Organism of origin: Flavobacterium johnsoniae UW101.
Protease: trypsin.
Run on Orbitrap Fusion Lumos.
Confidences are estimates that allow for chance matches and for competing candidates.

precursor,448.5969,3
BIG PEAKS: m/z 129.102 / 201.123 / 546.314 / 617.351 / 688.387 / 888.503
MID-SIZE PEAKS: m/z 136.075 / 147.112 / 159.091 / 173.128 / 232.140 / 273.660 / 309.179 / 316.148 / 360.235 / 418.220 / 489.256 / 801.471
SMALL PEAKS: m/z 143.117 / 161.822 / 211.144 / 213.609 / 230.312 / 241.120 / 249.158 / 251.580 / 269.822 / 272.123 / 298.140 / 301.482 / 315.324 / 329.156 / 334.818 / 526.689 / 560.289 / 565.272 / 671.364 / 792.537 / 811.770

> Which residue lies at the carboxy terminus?
Lysine [K].

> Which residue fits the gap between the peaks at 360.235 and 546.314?
They sit 186.079 apart, and that matches tryptophan (W) (residue mass 186.079).

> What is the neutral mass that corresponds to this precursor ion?
Neutral mass = 3 × (m/z − 1.00728) = 1342.769 Da.

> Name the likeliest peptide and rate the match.
VKDISLAAWGRK
Conf.: firm

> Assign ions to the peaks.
{"y1-H2O": 129.102, "y1": 147.112, "immonium W": 159.091, "internal-IS-CO": 173.128, "internal-IS": 201.123, "b2-NH3": 211.144, "y4^2+": 273.660, "internal-DIS-H2O": 298.140, "y5^2+": 309.179, "internal-DIS": 316.148, "y3": 360.235, "y4": 546.314, "y5": 617.351, "y6-NH3": 671.364, "y6": 688.387, "y7": 801.471, "y8": 888.503}